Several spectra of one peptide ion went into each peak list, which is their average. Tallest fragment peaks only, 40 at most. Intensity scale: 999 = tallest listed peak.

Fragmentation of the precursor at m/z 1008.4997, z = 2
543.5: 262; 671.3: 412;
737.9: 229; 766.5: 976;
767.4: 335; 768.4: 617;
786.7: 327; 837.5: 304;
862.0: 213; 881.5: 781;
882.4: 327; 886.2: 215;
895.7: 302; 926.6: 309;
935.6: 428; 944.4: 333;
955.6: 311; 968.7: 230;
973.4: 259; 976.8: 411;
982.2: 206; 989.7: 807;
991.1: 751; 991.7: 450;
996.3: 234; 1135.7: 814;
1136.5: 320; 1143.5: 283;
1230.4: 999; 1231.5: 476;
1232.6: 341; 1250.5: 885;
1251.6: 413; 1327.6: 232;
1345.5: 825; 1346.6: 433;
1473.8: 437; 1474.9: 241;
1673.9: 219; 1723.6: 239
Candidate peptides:
  VKDSLKDSFDDSSANLFK: 98%
Modified residues: none; Elemental formula: C88H138N22O32; Calculated mass: 2014.9848 Da; Matched intensity: 70%; Cleavages seen: 10 of 17; Organism: Escherichia coli; Order taken from the database: V1-D3, S4-L5, S12-L16
Interpreted peaks:
766.5  y7+
881.5  y8+
996.3  y9+
1143.5  y10+
1230.4  y11+
1345.5  y12+
1473.8  y13+
1673.9  y15+
837.5  y15++
543.5  b5+
671.3  b6+
786.7  b7+
1135.7  b10+
1250.5  b11+
862.0  b16++
935.6  b17++
1327.6  y12-H2O+
886.2  y16-H2O++
768.4  b7-H2O+
767.4  y7+ isotope
882.4  y8+ isotope
1136.5  b10+ isotope
1231.5  y11+ isotope
1251.6  b11+ isotope
1346.6  y12+ isotope
1474.9  y13+ isotope

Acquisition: Sample source (organism): Escherichia coli. Tandem mass spectra were obtained by CID. Fragment m/z values are accurate only to about 0.5.